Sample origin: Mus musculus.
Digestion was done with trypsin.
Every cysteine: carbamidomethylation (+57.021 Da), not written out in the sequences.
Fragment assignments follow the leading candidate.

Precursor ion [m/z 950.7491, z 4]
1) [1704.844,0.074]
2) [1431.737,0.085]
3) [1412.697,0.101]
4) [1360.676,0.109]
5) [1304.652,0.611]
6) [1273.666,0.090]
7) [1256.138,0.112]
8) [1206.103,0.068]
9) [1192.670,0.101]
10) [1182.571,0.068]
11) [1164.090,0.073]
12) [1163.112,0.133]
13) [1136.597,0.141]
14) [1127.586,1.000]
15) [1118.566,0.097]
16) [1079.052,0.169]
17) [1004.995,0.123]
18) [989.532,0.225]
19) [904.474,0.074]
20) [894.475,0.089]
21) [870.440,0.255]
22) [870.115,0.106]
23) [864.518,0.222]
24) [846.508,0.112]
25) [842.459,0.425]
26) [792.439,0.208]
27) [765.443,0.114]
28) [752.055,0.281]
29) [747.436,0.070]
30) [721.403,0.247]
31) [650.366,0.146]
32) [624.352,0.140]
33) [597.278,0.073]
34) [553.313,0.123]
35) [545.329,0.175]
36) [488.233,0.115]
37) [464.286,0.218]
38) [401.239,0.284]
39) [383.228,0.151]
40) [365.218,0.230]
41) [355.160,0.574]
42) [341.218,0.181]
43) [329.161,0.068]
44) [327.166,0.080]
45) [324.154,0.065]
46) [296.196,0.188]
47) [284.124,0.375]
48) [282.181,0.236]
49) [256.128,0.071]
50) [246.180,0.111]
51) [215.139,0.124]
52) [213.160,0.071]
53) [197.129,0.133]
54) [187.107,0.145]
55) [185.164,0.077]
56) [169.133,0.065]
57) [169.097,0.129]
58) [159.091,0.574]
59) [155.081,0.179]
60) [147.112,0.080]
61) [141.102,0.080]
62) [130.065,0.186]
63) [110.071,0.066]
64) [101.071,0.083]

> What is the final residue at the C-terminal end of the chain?
Lysine, symbol K.

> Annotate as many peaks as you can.
y1 = 147.112 | y2 = 246.180 | y5 = 545.329 | y8 = 842.459 | y9 = 989.532 | y10 = 1136.597 | y11 = 1273.666 | y12 = 1360.676 | y13 = 1431.737 | y15 = 1704.844 | y19^2 = 1079.052 | y20^2 = 1127.586 | y20^3 = 752.055 | y21^2 = 1163.112 | y23^2 = 1256.138 | y24^2 = 1304.652 | y24^3 = 870.115 | b2 = 187.107 | b4 = 401.239 | b8 = 765.443 | b9 = 864.518 | b12 = 1192.670 | y10-18 = 1118.566 | b2-18 = 169.097 | b3-18 = 282.181 | b4-18 = 383.228 | b8-18 = 747.436 | b9-18 = 846.508 | PG internal = 155.081 | PV-28 internal = 169.133 | PV internal = 197.129 | LT internal = 215.139 | PGE internal = 284.124 | PVV internal = 296.196 | PPE internal = 324.154 | WAA internal = 329.161 | APGE internal = 355.160 | PAPV internal = 365.218 | PAPVV internal = 464.286 | PVVWA internal = 553.313 | PVVWAA internal = 624.352 | PAPVVW internal = 650.366 | imm H = 110.071 | imm W = 159.091

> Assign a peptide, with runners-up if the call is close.
#1 VSLTPAPVVWAAPGEAPPELLCLASHFFPAEGLEVK [secure, 99%]

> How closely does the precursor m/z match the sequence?
By calculation the m/z is 950.7497, which means an error of -0.6 ppm.

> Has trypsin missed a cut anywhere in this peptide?
Missed sites: 0.

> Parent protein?
Tapasin (Tapbp, Q9R233), residues 297 to 332.

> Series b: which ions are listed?
b2, b4, b8, b9 and b12.